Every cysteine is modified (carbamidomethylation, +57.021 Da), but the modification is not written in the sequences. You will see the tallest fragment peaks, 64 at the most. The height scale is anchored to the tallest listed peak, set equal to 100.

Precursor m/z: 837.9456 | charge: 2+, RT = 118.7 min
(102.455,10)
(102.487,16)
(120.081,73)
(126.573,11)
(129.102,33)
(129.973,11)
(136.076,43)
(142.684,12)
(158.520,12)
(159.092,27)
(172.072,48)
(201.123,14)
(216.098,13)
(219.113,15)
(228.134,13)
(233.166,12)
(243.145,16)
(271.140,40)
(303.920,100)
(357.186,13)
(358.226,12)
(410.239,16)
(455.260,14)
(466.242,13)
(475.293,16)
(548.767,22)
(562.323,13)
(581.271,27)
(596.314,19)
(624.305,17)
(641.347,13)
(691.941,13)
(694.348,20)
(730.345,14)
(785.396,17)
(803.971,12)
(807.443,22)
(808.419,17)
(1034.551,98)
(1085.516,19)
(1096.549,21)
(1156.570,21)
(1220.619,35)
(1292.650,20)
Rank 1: GNVLAWPDFLSGITGK - fairly high, 90%
Modified residues: none | Formula: C78H119N19O22 | Calculated mass: 1673.8777 Da | Mass error: -0.6 ppm | Explained intensity: 46% | Backbone bonds with an ion: 6 of 15 | Organism: Mus musculus | Order taken from the database: G1-N2, L4-A5, P7-L10, G12-K16
Annotation:
y5: 475.293
y6: 562.323
y10: 1034.551
y11: 1220.619
b2: 172.072
b3: 271.140
b5: 455.260
b6: 641.347
y1-H2O: 129.102
b6-NH3: 624.305
b10-NH3: 1096.549
a3: 243.145
internal-LS: 201.123
imm. F: 120.081
imm. W: 159.092

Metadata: The biological source of the sample is Mus musculus. Experimental condition: genotype: wild type; health: healthy. The peptides result from digestion with trypsin. Fragmentation: HCD; instrument: Q Exactive HF-X.